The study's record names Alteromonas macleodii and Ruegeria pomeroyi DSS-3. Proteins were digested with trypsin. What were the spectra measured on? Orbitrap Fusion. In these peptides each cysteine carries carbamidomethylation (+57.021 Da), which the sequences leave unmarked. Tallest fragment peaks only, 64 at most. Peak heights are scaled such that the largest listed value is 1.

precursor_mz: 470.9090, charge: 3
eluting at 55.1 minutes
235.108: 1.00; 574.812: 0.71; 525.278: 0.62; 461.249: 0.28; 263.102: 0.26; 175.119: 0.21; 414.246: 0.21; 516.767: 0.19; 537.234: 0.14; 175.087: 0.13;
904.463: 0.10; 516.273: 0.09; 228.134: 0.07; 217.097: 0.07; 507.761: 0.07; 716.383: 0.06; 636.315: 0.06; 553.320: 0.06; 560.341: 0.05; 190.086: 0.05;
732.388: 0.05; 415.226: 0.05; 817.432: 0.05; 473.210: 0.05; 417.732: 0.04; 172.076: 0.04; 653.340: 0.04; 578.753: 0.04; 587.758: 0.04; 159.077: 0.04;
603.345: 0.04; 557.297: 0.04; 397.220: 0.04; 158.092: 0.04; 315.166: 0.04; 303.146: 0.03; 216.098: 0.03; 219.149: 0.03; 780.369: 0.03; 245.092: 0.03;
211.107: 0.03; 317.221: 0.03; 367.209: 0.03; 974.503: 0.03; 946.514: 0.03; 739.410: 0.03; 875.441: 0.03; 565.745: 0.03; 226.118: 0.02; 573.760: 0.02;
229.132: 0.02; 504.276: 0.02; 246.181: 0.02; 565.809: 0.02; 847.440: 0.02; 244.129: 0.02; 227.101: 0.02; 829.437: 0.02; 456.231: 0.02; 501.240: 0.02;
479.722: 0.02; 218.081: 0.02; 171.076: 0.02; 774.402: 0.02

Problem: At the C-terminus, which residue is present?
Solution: Arginine (R).

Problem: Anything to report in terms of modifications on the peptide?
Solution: None to report.

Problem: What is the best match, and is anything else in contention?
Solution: {"DFVQSTYRPAAR": "near certain, 99%"}

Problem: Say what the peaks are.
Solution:
* 158.092 = y1-NH3
* 175.119 = y1
* 216.098 = int. QS
* 228.134 = int. VQ
* 229.132 = y2-NH3
* 235.108 = a2
* 245.092 = b2-H2O
* 263.102 = b2
* 315.166 = int. VQS
* 367.209 = y6++
* 397.220 = y4-NH3
* 414.246 = y4
* 417.732 = y7++
* 461.249 = y8++
* 516.273 = y9-H2O++
* 516.767 = y9-NH3++
* 525.278 = y9++
* 553.320 = y5-NH3
* 565.809 = y10-H2O++
* 574.812 = y10++
* 716.383 = y6-NH3
* 817.432 = y7-NH3
* 904.463 = y8-NH3

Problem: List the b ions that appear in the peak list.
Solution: b2.